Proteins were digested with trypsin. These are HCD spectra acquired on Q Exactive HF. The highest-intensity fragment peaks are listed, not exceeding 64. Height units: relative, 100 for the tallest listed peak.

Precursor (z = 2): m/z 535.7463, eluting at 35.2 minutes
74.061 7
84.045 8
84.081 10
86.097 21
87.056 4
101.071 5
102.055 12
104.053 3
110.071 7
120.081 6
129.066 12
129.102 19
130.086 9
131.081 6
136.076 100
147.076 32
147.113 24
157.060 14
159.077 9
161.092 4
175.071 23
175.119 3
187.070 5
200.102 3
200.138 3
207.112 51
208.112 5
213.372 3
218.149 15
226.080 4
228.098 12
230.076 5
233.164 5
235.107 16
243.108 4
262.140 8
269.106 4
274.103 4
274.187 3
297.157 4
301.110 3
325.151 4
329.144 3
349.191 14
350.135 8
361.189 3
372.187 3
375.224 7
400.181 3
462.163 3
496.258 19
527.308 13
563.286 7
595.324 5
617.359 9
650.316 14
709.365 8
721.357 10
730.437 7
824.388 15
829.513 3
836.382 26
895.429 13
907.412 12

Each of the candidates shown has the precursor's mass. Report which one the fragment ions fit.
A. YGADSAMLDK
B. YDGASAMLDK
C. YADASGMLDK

C, sequence YADASGMLDK.

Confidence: 0.99
Peak identities:
- imm K-NH3, 84.08
- imm L/I, 86.10
- imm M, 104.05
- y1-H2O, 129.10
- y1-NH3, 130.09
- int. AS-CO, 131.08
- imm Y, 136.08
- y1, 147.11
- int. AS, 159.08
- int. AD, 187.07
- a2, 207.11
- b2, 235.11
- y2, 262.14
- int. DAS, 274.10
- b3, 350.14
- y3, 375.22
- y5, 563.29
- y6, 650.32
- y7, 721.36
- y8, 836.38
- y9, 907.41